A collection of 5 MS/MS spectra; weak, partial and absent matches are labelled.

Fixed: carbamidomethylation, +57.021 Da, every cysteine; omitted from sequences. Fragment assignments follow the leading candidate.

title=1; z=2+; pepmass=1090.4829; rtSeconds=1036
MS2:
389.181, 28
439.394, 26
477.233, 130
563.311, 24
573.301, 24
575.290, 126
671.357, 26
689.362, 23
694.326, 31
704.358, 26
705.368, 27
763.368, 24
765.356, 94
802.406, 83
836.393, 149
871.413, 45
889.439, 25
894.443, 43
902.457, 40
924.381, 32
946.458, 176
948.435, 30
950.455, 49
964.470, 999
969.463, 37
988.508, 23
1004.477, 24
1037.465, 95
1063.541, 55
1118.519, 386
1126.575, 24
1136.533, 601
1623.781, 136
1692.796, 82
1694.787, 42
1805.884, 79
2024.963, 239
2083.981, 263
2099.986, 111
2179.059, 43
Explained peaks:
b5+ 575.290
y17-H2O++ 1037.465
Match: SLM[+15.9949]NLIDCFMDDFADEVK via the M+1 peak (low)

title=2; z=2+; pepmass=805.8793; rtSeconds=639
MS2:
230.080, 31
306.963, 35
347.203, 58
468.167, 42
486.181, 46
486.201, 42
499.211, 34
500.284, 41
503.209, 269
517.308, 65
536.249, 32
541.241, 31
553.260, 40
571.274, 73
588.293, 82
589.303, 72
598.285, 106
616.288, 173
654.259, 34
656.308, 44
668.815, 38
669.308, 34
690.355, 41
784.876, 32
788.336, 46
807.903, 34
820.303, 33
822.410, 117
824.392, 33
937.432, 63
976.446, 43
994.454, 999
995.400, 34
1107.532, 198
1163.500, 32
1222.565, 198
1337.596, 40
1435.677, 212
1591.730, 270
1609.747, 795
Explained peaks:
y8+ 994.454
y9+ +L 1107.532
b5+ 503.209
b6+ +L 616.288
y8-H2O+ 976.446
b5-NH3+ 486.181
b6-H2O+ 598.285
Match: TENGTLFEDQNVDK via the M+1 peak (low)

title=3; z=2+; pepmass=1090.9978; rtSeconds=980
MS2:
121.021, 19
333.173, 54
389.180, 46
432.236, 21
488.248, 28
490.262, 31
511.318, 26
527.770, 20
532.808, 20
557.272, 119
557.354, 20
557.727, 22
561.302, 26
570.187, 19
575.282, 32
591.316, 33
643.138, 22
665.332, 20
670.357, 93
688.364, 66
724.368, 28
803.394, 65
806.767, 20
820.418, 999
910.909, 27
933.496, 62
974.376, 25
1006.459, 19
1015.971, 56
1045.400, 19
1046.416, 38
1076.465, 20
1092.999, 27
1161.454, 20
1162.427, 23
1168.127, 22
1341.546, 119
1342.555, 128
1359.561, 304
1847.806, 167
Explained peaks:
y7+ 820.418
y8+ +L 933.496
y7-NH3+ 803.394
b13-H2O+ 1342.555
Match: ACEPEGSSERSGLSGEIWTK via the M+1 peak (very low)

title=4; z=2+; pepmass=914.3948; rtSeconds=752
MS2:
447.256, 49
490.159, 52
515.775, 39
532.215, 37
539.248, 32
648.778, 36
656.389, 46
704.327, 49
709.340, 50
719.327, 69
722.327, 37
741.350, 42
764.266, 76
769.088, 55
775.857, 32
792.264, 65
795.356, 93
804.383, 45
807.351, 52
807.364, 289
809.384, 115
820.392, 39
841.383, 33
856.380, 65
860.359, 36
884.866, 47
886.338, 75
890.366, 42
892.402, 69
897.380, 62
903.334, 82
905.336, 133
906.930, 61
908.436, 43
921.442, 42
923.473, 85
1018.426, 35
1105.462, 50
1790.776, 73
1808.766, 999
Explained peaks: none
Match: EATSVYHDM[+15.9949]SIDSPMK via the M+1 peak (low); or EATSVYHDMSIDSPM[+15.9949]K via the M+1 peak (very low)
The peaks do not settle the modification site.

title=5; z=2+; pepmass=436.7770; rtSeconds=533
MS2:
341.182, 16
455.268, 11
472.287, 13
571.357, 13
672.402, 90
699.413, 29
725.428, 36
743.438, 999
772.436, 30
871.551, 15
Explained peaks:
y6+ 672.402
y7+ +A 743.438
b7+ 725.428
Match: KAQILNGK via the M+1 peak (medium)

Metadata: The origin of the sample is Homo sapiens. Enzymatic digestion was performed using trypsin. MS/MS on timsTOF Pro, fragmentation by CID.